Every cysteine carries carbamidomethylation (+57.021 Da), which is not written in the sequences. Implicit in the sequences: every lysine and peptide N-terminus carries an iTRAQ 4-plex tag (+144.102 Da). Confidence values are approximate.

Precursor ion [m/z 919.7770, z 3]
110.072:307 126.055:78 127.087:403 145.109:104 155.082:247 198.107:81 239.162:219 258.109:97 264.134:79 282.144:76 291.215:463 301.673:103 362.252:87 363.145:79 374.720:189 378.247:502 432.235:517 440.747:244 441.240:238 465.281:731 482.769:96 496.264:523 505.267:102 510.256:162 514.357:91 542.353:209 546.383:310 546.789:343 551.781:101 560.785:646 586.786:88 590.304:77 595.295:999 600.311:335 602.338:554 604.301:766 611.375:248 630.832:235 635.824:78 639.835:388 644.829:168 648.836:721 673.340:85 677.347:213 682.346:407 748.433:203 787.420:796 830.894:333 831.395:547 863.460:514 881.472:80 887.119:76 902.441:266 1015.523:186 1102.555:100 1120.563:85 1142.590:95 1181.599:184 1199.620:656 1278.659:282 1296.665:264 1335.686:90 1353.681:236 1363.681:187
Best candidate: RQLS[+79.9663]HDQESVGPPSLDGQHSSK
Estimated confidence: near certain, 98%
Close rivals: none in contention
Theoretical neutral mass: 2756.3123 Da; Error: -1.1 ppm; Matched intensity: 74%; From protein: Rho GTPase-activating protein 21 (Arhgap21, Q6DFV3); Neutral mass: 2756.309 Da; Order not fixed by the main ion series: R1-L3, S4-V10, G17-Q18
Assigned peaks:
787.420: y6
604.301: b9-98^2+
465.281: y3
648.836: y11^2+
1199.620: y10
560.785: b8-98^2+
602.338: y4
496.264: b7-98^2+
432.235: b6-98^2+
863.460: b6-98
378.247: y2
291.215: y1
682.346: b11-98^2+
127.087: internal-GP-28
639.835: y11-18^2+
600.311: y10^2+
110.072: imm. H
1278.659: y11-18
902.441: y7
1296.665: y11
611.375: b4-98
155.082: internal-GP
1353.681: y12
677.347: y12^2+
542.353: b3
748.433: b5-98
374.720: b5-98^2+
1363.681: b11-98
1015.523: y8
1181.599: y10-18
510.256: internal-PPSLD
145.109: whole tag
301.673: y4^2+
551.781: y9^2+
1102.555: y9
258.109: internal-QE
514.357: a3
1335.686: y12-18
1120.563: b8-98
264.134: internal-PPS-18
282.144: internal-PPS
887.119: p-98^3+

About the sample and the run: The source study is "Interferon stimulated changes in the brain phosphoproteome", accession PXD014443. Material from Mus musculus was analysed. Sample conditions: material: primary astrocytes; extract: singly phosphorylated peptides; fraction: 2. Proteins were cut into peptides with trypsin. Note that the instrument was Q Exactive.